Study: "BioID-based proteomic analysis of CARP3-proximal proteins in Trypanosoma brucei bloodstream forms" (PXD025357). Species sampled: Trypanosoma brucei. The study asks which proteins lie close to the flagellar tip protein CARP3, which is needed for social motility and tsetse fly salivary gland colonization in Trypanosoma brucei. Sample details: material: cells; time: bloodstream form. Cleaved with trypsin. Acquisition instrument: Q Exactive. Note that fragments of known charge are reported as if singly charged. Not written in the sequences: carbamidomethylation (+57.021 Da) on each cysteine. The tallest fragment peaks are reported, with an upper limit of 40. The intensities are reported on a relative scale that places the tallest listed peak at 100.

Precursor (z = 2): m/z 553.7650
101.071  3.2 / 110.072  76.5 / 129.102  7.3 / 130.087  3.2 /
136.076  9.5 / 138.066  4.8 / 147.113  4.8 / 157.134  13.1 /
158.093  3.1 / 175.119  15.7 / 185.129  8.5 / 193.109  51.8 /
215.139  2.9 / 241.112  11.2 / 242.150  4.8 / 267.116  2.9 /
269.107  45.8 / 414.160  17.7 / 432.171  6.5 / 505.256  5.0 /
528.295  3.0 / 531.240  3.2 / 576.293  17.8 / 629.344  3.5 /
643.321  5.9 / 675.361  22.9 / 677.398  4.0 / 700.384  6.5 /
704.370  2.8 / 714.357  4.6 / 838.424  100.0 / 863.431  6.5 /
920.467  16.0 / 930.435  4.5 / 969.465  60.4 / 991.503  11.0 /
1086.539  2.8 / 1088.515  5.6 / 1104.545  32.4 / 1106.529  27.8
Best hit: HMYVACIGR [high, 99%]
Mods: only the fixed ones; Calculated monoisotopic mass: 1105.5161 Da; Protein: Signal peptidase complex subunit 3 (Tb05.1P6.520, Q57ZR2); Protein positions: 95-103; Protein's organism: Trypanosoma brucei
Fragment annotation:
y7: 838.424
imm H: 110.072
y8: 969.465
b2: 269.107
parent: 1106.529
y6: 675.361
y5: 576.293
b3-H2O: 414.160
y1: 175.119
a2: 241.112
imm Y: 136.076
b3: 432.171
y4: 505.256
b4: 531.240
y1-NH3: 158.093